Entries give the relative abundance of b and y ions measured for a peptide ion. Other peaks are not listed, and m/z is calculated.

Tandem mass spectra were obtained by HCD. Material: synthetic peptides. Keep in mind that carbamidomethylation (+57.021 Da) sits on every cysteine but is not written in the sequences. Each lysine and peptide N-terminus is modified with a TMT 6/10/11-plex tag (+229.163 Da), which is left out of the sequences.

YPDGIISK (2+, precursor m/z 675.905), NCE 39
376.276 31 y1
393.234 100 b1
463.308 60 y2
479.792 2 y7++
490.286 2 b2
576.392 39 y3
605.313 50 b3
662.335 11 b4
746.497 52 y5
775.419 14 b5
861.524 7 y6
888.503 7 b6
958.577 60 y7

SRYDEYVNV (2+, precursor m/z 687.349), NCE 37
118.086 5 y1
232.129 21 y2
317.202 2 b1
376.200 100 b4++
440.722 85 b5++
473.303 2 b2
522.253 74 b6++
571.788 40 b7++
628.809 48 b8++
751.394 19 b4
880.436 27 b5
1043.500 31 b6
1142.568 9 b7
1256.611 5 b8

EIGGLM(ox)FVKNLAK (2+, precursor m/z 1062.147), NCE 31
359.213 28 b1
376.276 100 y1
447.313 21 y2
472.297 31 b2
529.318 11 b3
560.397 7 y3
586.340 10 b4
674.440 16 y4
699.424 20 b5
782.452 6 b10++
826.502 16 y11++
838.994 10 b11++
846.459 10 b6
874.513 23 b12++
883.044 37 y12++
993.528 8 b7
1031.698 25 y5
1092.596 17 b8
1130.766 10 y6
1277.835 19 y7
1424.870 7 y8
1449.854 6 b9
1651.997 11 y11
1748.018 6 b12

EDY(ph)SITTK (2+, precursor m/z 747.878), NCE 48
359.213 40 b1
376.276 40 y1
474.240 100 b2
477.323 29 y2
578.371 32 y3
691.455 6 y4
717.269 19 b3
778.487 5 y5
804.301 21 b4
917.385 5 b5
1021.517 2 y6

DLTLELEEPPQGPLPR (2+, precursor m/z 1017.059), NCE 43
175.119 7 y1
272.172 14 y2
345.197 100 b1
458.281 31 b2
482.309 7 y4
539.330 9 y5
559.329 34 b3
667.389 1 y6
672.413 15 b4
764.441 4 y7
801.456 33 b5
861.494 52 y8
914.540 7 b6
990.537 4 y9
1043.582 7 b7
1119.579 2 y10
1172.625 4 b8
1232.663 4 y11
1361.706 2 y12
1474.790 1 y13

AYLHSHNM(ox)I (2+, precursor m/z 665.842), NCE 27
279.137 4 y2
301.207 5 b1
393.180 17 y3
464.271 6 b2
469.756 18 b6++
526.777 76 b7++
530.239 16 y4
577.355 12 b3
600.295 100 b8++
617.271 25 y5
714.414 33 b4
754.330 7 y6
801.446 22 b5
938.505 21 b6
1030.477 4 y8

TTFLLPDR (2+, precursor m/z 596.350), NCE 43
175.119 100 y1
290.146 2 y2
331.218 14 b1
387.199 19 y3
432.266 17 b2
500.283 5 y4
579.334 35 b3
613.367 3 y5
692.418 24 b4
760.435 3 y6
805.502 6 b5
861.483 4 y7
1017.582 2 b7

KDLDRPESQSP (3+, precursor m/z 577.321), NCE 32
116.071 100 y1
203.103 59 y2
294.218 11 b1++
351.731 98 b2++
408.273 7 b3++
465.787 48 b4++
543.837 17 b5++
644.289 4 y6
656.885 9 b7++
700.401 11 b8++
702.455 4 b2
764.430 67 b9++
800.390 20 y7
807.946 81 b10++
930.566 6 b4
1028.501 26 y9
1143.528 4 y10

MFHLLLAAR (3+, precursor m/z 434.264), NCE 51
175.119 31 y1
246.156 4 y2
317.193 6 y3
323.173 1 b3++
361.211 100 b1
430.277 9 y4
508.279 40 b2
543.361 5 y5
645.338 4 b3
656.445 1 y6

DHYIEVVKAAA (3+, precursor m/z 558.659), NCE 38
161.092 1 y2
241.632 13 b2++
323.163 37 b3++
345.197 23 b1
379.705 16 b4++
444.227 43 b5++
482.256 100 b2
493.761 4 b6++
589.387 19 y4
645.319 40 b3
688.456 15 y5
758.403 6 b4
787.524 7 y6
887.446 9 b5
916.567 8 y7
986.514 2 b6

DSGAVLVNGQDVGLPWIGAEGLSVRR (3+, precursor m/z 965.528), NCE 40
175.119 24 y1
331.220 2 y2
344.217 10 y6++
345.197 13 b1
430.288 1 y3
432.229 4 b2
472.767 5 y9++
489.251 11 b3
517.320 2 y4
529.309 5 y10++
560.288 50 b4
622.349 3 y11++
659.356 100 b5
670.875 30 y12++
687.426 9 y6
727.417 3 y13++
755.928 5 y14++
772.440 99 b6
805.462 27 y15++
816.469 2 y7
871.509 54 b7
887.506 3 y8
944.527 16 y9
955.516 3 y18++
985.552 19 b8
1012.537 2 y19++
1042.573 8 b9
1057.611 6 y10
1062.071 1 y20++
1118.614 2 y21++
1168.148 1 y22++
1170.632 5 b10
1243.691 4 y11
1275.693 7 y25++
1285.659 17 b11
1340.743 16 y12
1384.727 3 b12
1441.748 6 b13
1453.827 3 y13
1510.849 3 y14
1554.833 3 b14
1609.917 1 y15

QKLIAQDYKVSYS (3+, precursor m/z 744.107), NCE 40
106.050 1 y1
269.113 5 y2
358.247 63 b2++
414.789 100 b3++
471.331 65 b4++
506.850 32 b5++
570.879 20 b6++
628.392 79 b7++
709.924 14 b8++
715.487 14 b2
812.472 14 y5
828.571 16 b3
888.553 5 b9++
941.655 14 b4
975.535 18 y6
1012.692 7 b5
1090.562 7 y7
1140.750 4 b6
1218.620 6 y8
1255.777 8 b7
1289.657 7 y9
1418.841 3 b8

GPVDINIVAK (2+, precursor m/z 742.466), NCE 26
287.192 19 b1
376.276 32 y1
447.313 34 y2
483.313 10 b3
546.381 24 y3
598.340 100 b4
659.465 10 y4
711.424 15 b5
773.508 22 y5
825.467 15 b6
886.592 75 y6
938.551 24 b7
1001.619 14 y7
1037.619 28 b8
1108.656 15 b9
1197.740 18 y9

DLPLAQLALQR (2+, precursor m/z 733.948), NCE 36
175.119 30 y1
303.178 5 y2
345.197 100 b1
416.262 4 y3
458.281 55 b2
487.299 6 y4
505.311 2 y9++
555.334 6 b3
600.383 5 y5
668.418 18 b4
728.441 7 y6
739.455 16 b5
799.478 9 y7
867.514 19 b6
912.562 4 y8
980.598 7 b7
1009.615 48 y9
1051.635 8 b8
1122.699 21 y10
1164.719 3 b9
1292.778 2 b10